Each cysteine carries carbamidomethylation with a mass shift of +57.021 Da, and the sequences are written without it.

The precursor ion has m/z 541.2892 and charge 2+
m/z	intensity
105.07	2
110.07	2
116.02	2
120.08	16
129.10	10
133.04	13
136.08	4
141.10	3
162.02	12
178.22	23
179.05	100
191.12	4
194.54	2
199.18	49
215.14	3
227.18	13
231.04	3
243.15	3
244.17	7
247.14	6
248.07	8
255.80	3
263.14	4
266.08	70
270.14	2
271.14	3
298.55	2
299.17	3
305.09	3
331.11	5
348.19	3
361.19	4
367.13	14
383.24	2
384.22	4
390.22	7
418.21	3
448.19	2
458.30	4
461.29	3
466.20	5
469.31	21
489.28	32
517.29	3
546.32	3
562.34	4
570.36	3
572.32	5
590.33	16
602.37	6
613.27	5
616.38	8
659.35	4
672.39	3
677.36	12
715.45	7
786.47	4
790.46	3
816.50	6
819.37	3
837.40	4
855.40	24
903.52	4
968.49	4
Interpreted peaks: y1 +C at 179.05; y2 +S at 266.08; y3 +T at 367.13; y4 +V at 466.20; y5 +F at 613.27; y6 +K(gg) at 855.40; y7 +L at 968.49; b2 +LL at 227.18; b3 +K(gg) at 469.31; b4 +F at 616.38; b5 +V at 715.45; b6 +T at 816.50; y2-H2O at 248.07; y4-H2O at 448.19; y6-H2O at 837.40; a2 at 199.18; internal FV at 247.14; internal FVT at 348.19; internal K(gg)F at 390.22; internal K(gg)FV at 489.28; internal K(gg)FVT at 590.33; internal LK(gg)FV at 602.37; imm F at 120.08; imm C(cam) at 133.04
First choice: LLK(gg)FVTSC [99%]
Molecular formula: C48H80N12O14S | Matched intensity: 72% | Bond coverage: 7 of 7 | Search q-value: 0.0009 | From protein: Ubiquitin-protein ligase E3C (UBE3C, Q15386) | Peptide ends: one end was not made by the enzyme

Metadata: organism=Homo sapiens. Sample conditions: strain: HEK293T; material: cells; genotype: mysterin RING finger mutant (H4014N) overexpression; extract: K-ε-GG ubiquitin remnant peptide enrichment. The protease here was trypsin. For these measurements the instrument was Orbitrap Fusion Lumos and fragmentation was done by HCD.